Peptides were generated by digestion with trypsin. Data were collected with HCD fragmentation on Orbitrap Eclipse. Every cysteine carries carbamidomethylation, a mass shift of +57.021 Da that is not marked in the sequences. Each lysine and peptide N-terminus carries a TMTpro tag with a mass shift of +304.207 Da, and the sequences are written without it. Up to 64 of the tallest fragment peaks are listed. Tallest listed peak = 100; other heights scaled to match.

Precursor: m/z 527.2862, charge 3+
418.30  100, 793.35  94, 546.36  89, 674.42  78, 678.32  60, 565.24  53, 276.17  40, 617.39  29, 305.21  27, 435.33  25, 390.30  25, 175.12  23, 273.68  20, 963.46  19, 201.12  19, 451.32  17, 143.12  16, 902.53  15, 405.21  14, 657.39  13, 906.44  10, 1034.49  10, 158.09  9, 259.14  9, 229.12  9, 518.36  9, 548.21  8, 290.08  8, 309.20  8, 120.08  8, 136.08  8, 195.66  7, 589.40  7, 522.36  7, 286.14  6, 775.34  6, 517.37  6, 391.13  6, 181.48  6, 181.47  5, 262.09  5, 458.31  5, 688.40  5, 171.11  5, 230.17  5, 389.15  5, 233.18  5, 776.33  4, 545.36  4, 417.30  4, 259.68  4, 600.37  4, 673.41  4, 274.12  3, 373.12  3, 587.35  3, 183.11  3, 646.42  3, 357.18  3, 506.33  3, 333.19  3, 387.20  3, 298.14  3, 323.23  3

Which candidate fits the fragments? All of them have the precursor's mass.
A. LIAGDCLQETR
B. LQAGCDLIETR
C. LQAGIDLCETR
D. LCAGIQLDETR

The answer is C. b and y ions with a match: 4 for A, 10 for B, 14 for C and 4 for D.

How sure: very high
Fragment assignments: 143.12 is int. GI-CO, 158.09 is y(1)-NH3, 171.11 is int. GI, 175.12 is y(1), 201.12 is int. ID-CO, 229.12 is int. ID, 259.14 is y(2)-NH3, 262.09 is int. CE-CO, 274.12 is y(4)-H2O++, 276.17 is y(2), 286.14 is int. GID, 290.08 is int. CE, 305.21 is whole tag, 357.18 is int. AGID, 373.12 is int. CET-H2O, 387.20 is y(3)-H2O, 389.15 is int. DLC, 390.30 is a(1), 391.13 is int. CET, 405.21 is y(3), 418.30 is b(1), 518.36 is a(2), 546.36 is b(2), 548.21 is y(4)-NH3, 565.24 is y(4), 589.40 is a(3), 600.37 is b(3)-NH3, 617.39 is b(3), 646.42 is a(4), 657.39 is b(4)-NH3, 674.42 is b(4), 678.32 is y(5), 775.34 is y(6)-H2O, 776.33 is y(6)-NH3, 793.35 is y(6), 902.53 is b(6), 906.44 is y(7), 963.46 is y(8), 1034.49 is y(9)